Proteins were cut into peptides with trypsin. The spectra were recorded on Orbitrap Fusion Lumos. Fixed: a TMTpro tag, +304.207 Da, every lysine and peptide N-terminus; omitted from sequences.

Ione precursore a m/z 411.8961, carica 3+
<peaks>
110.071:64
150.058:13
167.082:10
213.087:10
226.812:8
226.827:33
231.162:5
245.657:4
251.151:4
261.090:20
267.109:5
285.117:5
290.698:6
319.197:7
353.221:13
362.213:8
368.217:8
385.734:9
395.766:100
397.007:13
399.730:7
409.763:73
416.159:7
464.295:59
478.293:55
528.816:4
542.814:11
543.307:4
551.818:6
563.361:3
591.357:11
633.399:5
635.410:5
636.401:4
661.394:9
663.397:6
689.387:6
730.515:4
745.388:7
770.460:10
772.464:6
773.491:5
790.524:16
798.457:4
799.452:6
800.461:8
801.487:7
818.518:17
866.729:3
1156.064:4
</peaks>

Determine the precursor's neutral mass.
The calculation (m/z − 1.00728) × 3 returns 1232.666 Da.

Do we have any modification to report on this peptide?
No, none to report.

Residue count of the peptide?
The peptide is 7 residues long.

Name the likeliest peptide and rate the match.
RFPLHEM (95%)

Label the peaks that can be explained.
409.763,b4^2+
110.071,immonium H
478.293,b5^2+
261.090,y2-H2O
818.518,b4
790.524,a4
150.058,y1
353.221,b3^2+
591.357,b2-NH3
542.814,b6^2+
801.487,b4-NH3
416.159,y3
267.109,int HE
231.162,b1^2+
251.151,int LH

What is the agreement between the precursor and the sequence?
m/z (calc) = 411.8960; error = +0.3 ppm.

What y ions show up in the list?
y1 and y3.

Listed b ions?
b1, b3, b4, b5 and b6.

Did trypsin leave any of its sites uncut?
1: after R1.